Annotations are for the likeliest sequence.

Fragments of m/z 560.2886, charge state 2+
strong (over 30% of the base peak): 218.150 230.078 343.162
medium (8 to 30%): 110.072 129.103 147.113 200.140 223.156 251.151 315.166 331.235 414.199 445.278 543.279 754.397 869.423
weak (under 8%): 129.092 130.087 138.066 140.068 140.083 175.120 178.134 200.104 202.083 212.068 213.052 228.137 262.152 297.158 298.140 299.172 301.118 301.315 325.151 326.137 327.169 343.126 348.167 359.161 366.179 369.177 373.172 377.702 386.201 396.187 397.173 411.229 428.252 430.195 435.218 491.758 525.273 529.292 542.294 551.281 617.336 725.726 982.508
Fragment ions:
175.120  y1 +R
262.152  y2 +S
617.336  y5 +NQI
754.397  y6 +H
377.702  y6 2+
869.423  y7 +D
435.218  y7 2+
982.508  y8 +L
491.758  y8 2+
251.151  b2 +HL
366.179  b3 +D
373.172  b6 2+ +HNQ
348.167  b3-H2O
223.156  a2
551.281  precursor-H2O 2+
110.072  immonium H
Candidate: HLDHNQISR [0.99]
Theoretical neutral mass: 1118.5581 Da | Precursor mass error: +4.1 ppm | Bonds covered: 7 of 8 | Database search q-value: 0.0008 | Source protein: Fibromodulin (FMOD, Q06828) | Location: 182-190 | Species: Homo sapiens | Stretches of unproven order: N5-Q6

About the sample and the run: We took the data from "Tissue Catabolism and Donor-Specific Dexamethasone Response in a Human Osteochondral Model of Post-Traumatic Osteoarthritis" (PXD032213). Species: Homo sapiens. Sample conditions: material: articular cartilage; clinical group: normal (Collins grade 0-1); treatment: no treatment; time: 21 days culture; medium: low-glucose phenol red-free DMEM. Proteins were subjected to digestion with trypsin. Acquired on Q Exactive HF-X with HCD.